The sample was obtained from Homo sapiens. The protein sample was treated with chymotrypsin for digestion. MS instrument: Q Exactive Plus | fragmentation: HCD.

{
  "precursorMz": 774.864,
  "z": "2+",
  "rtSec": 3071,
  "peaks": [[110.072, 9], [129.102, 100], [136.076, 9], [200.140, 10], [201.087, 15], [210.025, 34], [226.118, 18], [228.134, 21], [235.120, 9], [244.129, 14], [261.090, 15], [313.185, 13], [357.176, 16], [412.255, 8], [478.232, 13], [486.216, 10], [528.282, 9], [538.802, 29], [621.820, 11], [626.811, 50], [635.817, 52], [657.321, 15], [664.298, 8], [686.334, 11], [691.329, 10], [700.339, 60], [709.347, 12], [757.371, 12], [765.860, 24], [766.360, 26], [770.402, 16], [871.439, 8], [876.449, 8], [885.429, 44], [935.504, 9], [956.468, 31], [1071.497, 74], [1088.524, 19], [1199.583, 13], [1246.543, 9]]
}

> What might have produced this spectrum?
ERLEELDADKAEM
Confidence: near certain
Not ruled out: none close

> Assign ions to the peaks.
200.140 → internal KA
201.087 → internal AE
244.129 → internal DK
261.090 → y2-18
478.232 → y4
528.282 → b4
626.811 → b11-18^2+
635.817 → b11^2+
657.321 → b5
664.298 → y6
691.329 → b12-18^2+
700.339 → b12^2+
765.860 → p-18^2+
766.360 → p-17^2+
770.402 → b6
885.429 → b7
956.468 → b8
1071.497 → b9
1199.583 → b10
1246.543 → y11-17

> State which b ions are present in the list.
b4, b5, b6, b7, b8, b9, b10, b11 and b12.

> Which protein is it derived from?
ATP-binding cassette sub-family F member 2 (ABCF2, Q9UG63), residues 194 to 206.